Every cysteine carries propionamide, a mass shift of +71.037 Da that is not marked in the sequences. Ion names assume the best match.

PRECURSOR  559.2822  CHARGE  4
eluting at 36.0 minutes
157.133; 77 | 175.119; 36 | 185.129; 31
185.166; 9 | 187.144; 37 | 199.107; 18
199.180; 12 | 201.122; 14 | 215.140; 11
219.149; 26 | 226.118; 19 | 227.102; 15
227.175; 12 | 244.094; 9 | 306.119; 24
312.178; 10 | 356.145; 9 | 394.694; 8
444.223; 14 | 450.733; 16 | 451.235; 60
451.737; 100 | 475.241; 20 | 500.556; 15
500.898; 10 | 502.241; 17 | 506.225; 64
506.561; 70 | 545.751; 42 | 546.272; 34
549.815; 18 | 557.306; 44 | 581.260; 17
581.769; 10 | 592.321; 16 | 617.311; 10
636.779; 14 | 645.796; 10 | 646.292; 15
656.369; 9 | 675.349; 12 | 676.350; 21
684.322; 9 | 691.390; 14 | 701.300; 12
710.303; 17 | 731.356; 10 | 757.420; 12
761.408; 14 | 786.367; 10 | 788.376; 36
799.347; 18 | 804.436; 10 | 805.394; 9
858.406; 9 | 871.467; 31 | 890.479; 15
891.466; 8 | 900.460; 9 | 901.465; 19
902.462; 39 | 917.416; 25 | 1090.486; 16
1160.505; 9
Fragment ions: 175.12 [y(1) +R]; 312.18 [y(2) +H]; 475.24 [y(3) +Y]; 546.27 [y(4) +A]; 617.31 [y(5) +A]; 731.36 [y(6) +N]; 788.38 [y(7) +G]; 394.69 [y(7)(2+)]; 917.42 [y(8) +E]; 1160.51 [y(10) +NE]; 185.13 [b(2) +AL]; 157.13 [a(2)]
Best hit: ALGLVNHAVAQNEEGNAAYHR - confident
Modified residues: none
Elemental formula: C95H148N32O31
Intensity explained: 22%
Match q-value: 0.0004
Taxon: Bos taurus
Measured neutral mass: 2233.100 Da
Order not fixed by the main ion series: A1-L2, G3-Q11, N12-E13

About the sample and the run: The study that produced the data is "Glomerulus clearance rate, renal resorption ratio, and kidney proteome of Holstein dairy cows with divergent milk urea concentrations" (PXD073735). Origin (species): Bos taurus. Experimental condition: strain: German Holstein; material: kidney cortex and medulla; medium: total mixed ration, 15% crude protein. The peptides result from digestion with trypsin. These spectra were measured on Q Exactive HF.